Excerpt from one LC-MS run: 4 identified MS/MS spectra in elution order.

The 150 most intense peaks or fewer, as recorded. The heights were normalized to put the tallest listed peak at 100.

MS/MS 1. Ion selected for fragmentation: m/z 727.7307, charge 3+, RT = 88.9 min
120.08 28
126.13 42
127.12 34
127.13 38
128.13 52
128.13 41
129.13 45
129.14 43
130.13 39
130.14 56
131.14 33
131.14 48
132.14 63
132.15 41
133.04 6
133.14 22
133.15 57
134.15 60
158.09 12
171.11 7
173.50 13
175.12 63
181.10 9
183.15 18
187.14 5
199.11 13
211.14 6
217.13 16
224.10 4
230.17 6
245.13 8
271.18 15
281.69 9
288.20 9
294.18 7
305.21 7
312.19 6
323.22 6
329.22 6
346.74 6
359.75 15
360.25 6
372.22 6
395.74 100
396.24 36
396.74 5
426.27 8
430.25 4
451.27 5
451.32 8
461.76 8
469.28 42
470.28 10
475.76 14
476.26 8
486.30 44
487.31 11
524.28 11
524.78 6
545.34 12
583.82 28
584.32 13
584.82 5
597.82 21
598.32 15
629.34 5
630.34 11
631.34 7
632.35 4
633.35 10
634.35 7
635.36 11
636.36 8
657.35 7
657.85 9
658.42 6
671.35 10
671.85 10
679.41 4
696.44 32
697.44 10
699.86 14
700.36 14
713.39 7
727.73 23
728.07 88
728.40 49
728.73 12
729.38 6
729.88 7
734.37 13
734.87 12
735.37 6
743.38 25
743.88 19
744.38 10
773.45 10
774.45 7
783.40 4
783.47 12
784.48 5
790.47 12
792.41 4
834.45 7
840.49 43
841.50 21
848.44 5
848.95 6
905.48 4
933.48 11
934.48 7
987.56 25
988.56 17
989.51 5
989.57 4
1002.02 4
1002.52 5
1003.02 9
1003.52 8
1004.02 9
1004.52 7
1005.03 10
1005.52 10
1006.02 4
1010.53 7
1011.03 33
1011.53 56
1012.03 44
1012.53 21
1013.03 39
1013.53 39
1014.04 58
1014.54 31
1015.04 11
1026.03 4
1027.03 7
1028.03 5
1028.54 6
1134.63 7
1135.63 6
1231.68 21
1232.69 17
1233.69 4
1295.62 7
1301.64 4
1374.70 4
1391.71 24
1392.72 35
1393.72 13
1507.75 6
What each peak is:
175.12 y1
288.20 y2
486.30 y4
696.44 y6
783.47 y7
840.49 y8
987.56 y9
1134.63 y10
1231.68 y11
1391.71 y12
281.69 b2(2+)
790.47 b4
395.74 b4(2+)
475.76 b5(2+)
524.28 b6(2+)
597.82 b7(2+)
671.35 b8(2+)
699.86 b9(2+)
743.38 b10(2+)
848.44 b12(2+)
158.09 y1-NH3
271.18 y2-NH3
372.22 y3-NH3
469.28 y4-NH3
679.41 y6-NH3
1374.70 y12-NH3
545.34 b2-NH3
658.42 b3-NH3
329.22 b3-H2O(2+)
773.45 b4-NH3
933.48 b5-NH3
734.37 b10-H2O(2+)
727.73 precursor(3+)
171.11 int PT-CO
181.10 int PT-H2O
183.15 int PI-CO
199.11 int PT
211.14 int PI
217.13 int PF-CO
245.13 int PF
294.18 int IPT-H2O
312.19 int IPT
120.08 imm. F
133.04 imm. C(cam)
305.21 cleaved tag
126.13 tag reporter
127.12 tag reporter
127.13 tag reporter
128.13 tag reporter
128.13 tag reporter
129.13 tag reporter
129.14 tag reporter
130.13 tag reporter
130.14 tag reporter
131.14 tag reporter
131.14 tag reporter
132.14 tag reporter
132.15 tag reporter
133.14 tag reporter
133.15 tag reporter
134.15 tag reporter
396.24 b4(2+) 13C
396.74 b4(2+) 13C2
470.28 y4-NH3 13C
476.26 b5(2+) 13C
487.31 y4 13C
524.78 b6(2+) 13C
598.32 b7(2+) 13C
671.85 b8(2+) 13C
697.44 y6 13C
700.36 b9(2+) 13C
734.87 b10-H2O(2+) 13C
735.37 b10-H2O(2+) 13C2
743.88 b10(2+) 13C
744.38 b10(2+) 13C2
774.45 b4-NH3 13C
784.48 y7 13C
841.50 y8 13C
848.95 b12(2+) 13C
934.48 b5-NH3 13C
988.56 y9 13C
989.57 y9 13C2
1135.63 y10 13C
1232.69 y11 13C
1233.69 y11 13C2
1392.72 y12 13C
1393.72 y12 13C2
Proposed peptides:
1. [+304.2071]-TRLDC[+57.0215]PFFGSPIPTLR - very high
PTMs: a TMTpro tag on the N-terminus and carbamidomethylation on C5
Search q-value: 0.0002

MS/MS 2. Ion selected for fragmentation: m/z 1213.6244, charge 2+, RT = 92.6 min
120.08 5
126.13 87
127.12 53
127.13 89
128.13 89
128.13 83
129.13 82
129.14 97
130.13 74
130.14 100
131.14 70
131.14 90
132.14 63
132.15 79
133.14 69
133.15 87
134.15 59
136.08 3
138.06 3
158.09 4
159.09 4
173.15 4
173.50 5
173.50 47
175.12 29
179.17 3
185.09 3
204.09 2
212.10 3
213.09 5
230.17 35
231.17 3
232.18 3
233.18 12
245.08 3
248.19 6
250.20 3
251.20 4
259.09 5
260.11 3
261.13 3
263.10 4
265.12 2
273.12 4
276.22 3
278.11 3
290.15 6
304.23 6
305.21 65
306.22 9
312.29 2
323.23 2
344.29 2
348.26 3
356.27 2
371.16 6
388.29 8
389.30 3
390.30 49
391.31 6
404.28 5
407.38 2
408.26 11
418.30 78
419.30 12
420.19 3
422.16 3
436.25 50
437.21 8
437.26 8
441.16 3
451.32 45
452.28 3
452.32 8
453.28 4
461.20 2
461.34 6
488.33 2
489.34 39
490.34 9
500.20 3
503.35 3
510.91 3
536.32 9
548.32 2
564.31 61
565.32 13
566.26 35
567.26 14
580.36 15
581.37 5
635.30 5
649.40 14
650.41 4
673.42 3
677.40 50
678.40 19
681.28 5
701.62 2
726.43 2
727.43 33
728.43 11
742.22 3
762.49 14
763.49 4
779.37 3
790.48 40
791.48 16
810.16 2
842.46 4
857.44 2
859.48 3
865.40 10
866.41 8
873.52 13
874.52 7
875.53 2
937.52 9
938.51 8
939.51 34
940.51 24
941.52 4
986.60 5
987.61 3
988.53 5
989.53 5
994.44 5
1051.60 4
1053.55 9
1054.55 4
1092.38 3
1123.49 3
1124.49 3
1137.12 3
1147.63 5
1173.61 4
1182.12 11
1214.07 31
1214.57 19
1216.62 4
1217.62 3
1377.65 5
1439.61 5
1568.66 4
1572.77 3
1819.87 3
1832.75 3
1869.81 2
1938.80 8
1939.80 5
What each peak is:
451.32 y1
580.36 y2
727.43 y3
842.46 y4
939.51 y5
1053.55 y6
1216.62 y7
436.25 b1
564.31 b2
677.40 b3
790.48 b4
937.52 b5
1572.77 y10-CH4SO
873.52 b5-CH4SO
986.60 b6-CH4SO
408.26 a1
536.32 a2
649.40 a3
762.49 a4
120.08 imm. F
136.08 imm. Y
305.21 cleaved tag
126.13 tag reporter
127.12 tag reporter
127.13 tag reporter
128.13 tag reporter
128.13 tag reporter
129.13 tag reporter
129.14 tag reporter
130.13 tag reporter
130.14 tag reporter
131.14 tag reporter
131.14 tag reporter
132.14 tag reporter
132.15 tag reporter
133.14 tag reporter
133.15 tag reporter
134.15 tag reporter
306.22 cleaved tag 13C
437.26 b1 13C
452.32 y1 13C
565.32 b2 13C
581.37 y2 13C
650.41 a3 13C
678.40 b3 13C
728.43 y3 13C
763.49 a4 13C
791.48 b4 13C
874.52 b5-CH4SO 13C
938.51 b5 13C
940.51 y5 13C
941.52 y5 13C2
987.61 b6-CH4SO 13C
1054.55 y6 13C
1217.62 y7 13C
Proposed peptides:
1. [+304.2071]-MQLIM[+15.9949]LC[+57.0215]YNPDFEK[+304.2071] - very high
PTMs: a TMTpro tag on the N-terminus, oxidation on M5, carbamidomethylation on C7 and a TMTpro tag on K14
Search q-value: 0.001

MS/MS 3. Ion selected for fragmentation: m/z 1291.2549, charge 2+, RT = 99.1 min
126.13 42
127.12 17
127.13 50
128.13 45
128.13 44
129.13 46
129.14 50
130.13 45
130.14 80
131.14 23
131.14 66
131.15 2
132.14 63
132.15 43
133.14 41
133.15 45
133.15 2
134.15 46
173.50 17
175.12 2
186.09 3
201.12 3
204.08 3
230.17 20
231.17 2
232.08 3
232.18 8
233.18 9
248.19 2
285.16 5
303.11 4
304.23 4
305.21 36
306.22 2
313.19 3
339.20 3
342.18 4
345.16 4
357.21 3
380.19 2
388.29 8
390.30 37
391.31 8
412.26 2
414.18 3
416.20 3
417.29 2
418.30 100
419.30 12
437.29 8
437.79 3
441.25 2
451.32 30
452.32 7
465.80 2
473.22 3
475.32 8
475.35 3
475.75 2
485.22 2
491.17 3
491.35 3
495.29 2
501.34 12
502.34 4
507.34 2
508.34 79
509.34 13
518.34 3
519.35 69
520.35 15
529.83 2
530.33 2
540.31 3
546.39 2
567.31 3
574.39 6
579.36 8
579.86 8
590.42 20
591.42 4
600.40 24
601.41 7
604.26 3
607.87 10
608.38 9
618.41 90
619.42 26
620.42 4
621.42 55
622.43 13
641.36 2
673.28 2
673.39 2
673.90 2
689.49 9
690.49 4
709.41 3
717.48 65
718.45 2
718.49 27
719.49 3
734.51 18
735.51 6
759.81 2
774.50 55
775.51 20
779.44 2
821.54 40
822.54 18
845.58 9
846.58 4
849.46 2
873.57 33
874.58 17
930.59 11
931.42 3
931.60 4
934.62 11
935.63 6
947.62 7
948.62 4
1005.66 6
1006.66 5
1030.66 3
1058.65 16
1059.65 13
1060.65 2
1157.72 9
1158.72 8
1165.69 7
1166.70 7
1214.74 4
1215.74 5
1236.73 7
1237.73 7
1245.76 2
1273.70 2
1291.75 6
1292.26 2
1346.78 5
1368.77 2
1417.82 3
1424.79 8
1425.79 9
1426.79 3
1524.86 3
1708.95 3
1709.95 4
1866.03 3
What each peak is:
451.32 y1
508.34 y2
621.42 y3
734.51 y4
821.54 y5
934.62 y6
1005.66 y7
1165.69 y8
1236.73 y9
1424.79 y11
1708.95 y14
418.30 b1
519.35 b2
618.41 b3
717.48 b4
774.50 b5
873.57 b6
930.59 b7
1058.65 b8
1157.72 b9
1214.74 b10
501.34 b2-H2O
600.40 b3-H2O
390.30 a1
491.35 a2
590.42 a3
689.49 a4
845.58 a6
1030.66 a8
186.09 int GQ
201.12 int TV
204.08 int AC[+57.0215]-CO
232.08 int AC[+57.0215]
285.16 int VGQ
303.11 int AC[+57.0215]A
313.19 int VGVG
342.18 int GVGQ
345.16 int C[+57.0215]AI
357.21 int TVVG
416.20 int QVGM
305.21 cleaved tag
126.13 tag reporter
127.12 tag reporter
127.13 tag reporter
128.13 tag reporter
128.13 tag reporter
129.13 tag reporter
129.14 tag reporter
130.13 tag reporter
130.14 tag reporter
131.14 tag reporter
131.14 tag reporter
131.15 tag reporter
132.14 tag reporter
132.15 tag reporter
133.14 tag reporter
133.15 tag reporter
133.15 tag reporter
134.15 tag reporter
306.22 cleaved tag 13C
391.31 a1 13C
419.30 b1 13C
452.32 y1 13C
502.34 b2-H2O 13C
509.34 y2 13C
520.35 b2 13C
591.42 a3 13C
601.41 b3-H2O 13C
619.42 b3 13C
620.42 b3 13C2
622.43 y3 13C
690.49 a4 13C
718.49 b4 13C
719.49 b4 13C2
735.51 y4 13C
775.51 b5 13C
822.54 y5 13C
846.58 a6 13C
874.58 b6 13C
931.60 b7 13C
935.63 y6 13C
1006.66 y7 13C
1059.65 b8 13C
1060.65 b8 13C2
1158.72 b9 13C
1166.70 y8 13C
1215.74 b10 13C
1237.73 y9 13C
1425.79 y11 13C
1426.79 y11 13C2
1709.95 y14 13C
Proposed peptides:
1. [+304.2071]-ITVVGVGQVGMAC[+57.0215]AISILGK[+304.2071] - very high
PTMs: a TMTpro tag on the N-terminus, carbamidomethylation on C13 and a TMTpro tag on K20
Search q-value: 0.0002

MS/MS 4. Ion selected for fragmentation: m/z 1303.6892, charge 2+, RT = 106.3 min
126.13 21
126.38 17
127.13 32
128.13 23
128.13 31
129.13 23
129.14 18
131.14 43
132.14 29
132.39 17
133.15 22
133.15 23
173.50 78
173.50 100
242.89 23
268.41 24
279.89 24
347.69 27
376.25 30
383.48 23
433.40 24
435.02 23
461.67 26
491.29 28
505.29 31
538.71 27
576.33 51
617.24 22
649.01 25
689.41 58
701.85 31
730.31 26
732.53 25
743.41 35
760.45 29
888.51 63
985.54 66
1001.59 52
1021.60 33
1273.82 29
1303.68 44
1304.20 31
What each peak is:
743.41 y6
985.54 y8
376.25 b1
505.29 b2
576.33 b3
689.41 b4
760.45 b5
888.51 b6
1001.59 b7
1303.68 precursor(2+)
126.13 tag reporter
127.13 tag reporter
128.13 tag reporter
128.13 tag reporter
129.13 tag reporter
129.14 tag reporter
131.14 tag reporter
132.14 tag reporter
133.15 tag reporter
133.15 tag reporter
Proposed peptides:
1. [+304.2071]-AEALAQISAAFEDLEQALQQR - high
PTMs: a TMTpro tag on the N-terminus
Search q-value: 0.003

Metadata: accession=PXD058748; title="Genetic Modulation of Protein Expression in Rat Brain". Sample from Rattus norvegicus. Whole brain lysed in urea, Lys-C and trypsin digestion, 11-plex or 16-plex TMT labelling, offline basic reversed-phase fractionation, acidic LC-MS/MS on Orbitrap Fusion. Sample conditions: material: whole brain. Protease used: trypsin. Mass spectrometer Orbitrap Fusion, fragmentation HCD.